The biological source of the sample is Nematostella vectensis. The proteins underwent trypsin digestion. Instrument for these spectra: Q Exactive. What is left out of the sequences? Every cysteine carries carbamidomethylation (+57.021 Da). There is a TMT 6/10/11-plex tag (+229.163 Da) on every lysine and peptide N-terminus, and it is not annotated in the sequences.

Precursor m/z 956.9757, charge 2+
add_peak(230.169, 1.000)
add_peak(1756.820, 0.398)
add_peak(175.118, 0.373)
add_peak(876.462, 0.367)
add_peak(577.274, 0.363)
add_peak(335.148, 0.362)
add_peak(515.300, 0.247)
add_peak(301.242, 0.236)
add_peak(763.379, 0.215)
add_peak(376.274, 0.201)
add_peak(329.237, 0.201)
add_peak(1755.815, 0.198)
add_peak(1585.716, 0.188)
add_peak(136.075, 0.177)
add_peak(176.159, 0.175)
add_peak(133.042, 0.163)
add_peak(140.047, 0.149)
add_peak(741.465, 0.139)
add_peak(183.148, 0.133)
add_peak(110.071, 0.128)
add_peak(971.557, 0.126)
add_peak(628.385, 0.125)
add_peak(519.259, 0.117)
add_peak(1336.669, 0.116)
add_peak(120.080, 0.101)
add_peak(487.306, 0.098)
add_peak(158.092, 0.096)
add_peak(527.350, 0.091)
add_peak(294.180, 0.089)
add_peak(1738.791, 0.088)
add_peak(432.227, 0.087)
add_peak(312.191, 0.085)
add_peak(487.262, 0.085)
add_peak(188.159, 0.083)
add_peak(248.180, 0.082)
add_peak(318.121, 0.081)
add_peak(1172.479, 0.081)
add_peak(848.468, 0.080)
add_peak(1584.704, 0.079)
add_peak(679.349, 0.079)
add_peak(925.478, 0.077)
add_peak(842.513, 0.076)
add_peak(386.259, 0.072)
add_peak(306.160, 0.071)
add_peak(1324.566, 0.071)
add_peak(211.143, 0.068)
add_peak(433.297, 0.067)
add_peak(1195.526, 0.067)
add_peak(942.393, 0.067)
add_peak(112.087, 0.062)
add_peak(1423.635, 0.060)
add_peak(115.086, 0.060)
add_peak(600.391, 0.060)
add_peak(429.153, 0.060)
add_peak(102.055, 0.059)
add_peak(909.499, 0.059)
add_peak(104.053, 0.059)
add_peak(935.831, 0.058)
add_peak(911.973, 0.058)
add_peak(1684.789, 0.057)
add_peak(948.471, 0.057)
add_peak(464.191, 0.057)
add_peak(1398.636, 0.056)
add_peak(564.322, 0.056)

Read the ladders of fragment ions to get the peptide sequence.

With a charge of 2+, the precursor at m/z 956.9757 amounts to 1911.937 Da as a neutral molecule.

Reading from the C-terminal end, the y series starts at water plus a proton (19.018):
y1 175.118: +156.100 = R
y2 335.148: +160.030 = C(+57.02)
y3 464.191: +129.043 = E
y4 577.274: +113.083 = L/I
y ion 942.393: +365.119 = a gap, left open
y ion 1172.479: +230.086 = possibly E + T
y ion 1398.636: +226.157 = a mass that would fit L/I + L/I
y ion 1584.704: +186.068 = possibly W, or A + D, or E + G
From the final y ion to the whole peptide (MH+): 328.24 = V with the terminal +229.16

b ions read from the N-terminal end; the starting point is a proton (1.007):
b1 329.237: +328.230 = V with the terminal +229.16
b2 386.259: +57.022 = G
b3 515.300: +129.041 = E
b4 628.385: +113.085 = L/I
b5 741.465: +113.080 = L/I
b6 842.513: +101.048 = T
b7 971.557: +129.044 = E
b ion 1336.669: +365.112 = a gap, left open

These singly charged ions give only part of the sequence: VGELLTE<gap 365.112>LECR. Any L could be I.

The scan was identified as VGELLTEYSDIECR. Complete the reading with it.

YSD accounts for the 365.112 gap (calc. 365.122).
Its calculated mass is 1911.945 Da, and the precursor gives 1911.937.

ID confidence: 99%
Ion assignments:
ion	m/z
y1	175.12
y2	335.15
y3	464.19
y4	577.27
y7	942.39
y9	1172.48
y11	1398.64
y13	1584.70
b1	329.24
b2	386.26
b3	515.30
b4	628.39
b5	741.47
b6	842.51
b7	971.56
b10	1336.67
y1-NH3	158.09
y2-NH3	318.12
a1	301.24
a3	487.31
a4	600.39
parent-NH3 2+	948.47
immonium E	102.06
immonium R-NH3	112.09
immonium C(cam)	133.04
immonium Y	136.08
tag ion	230.17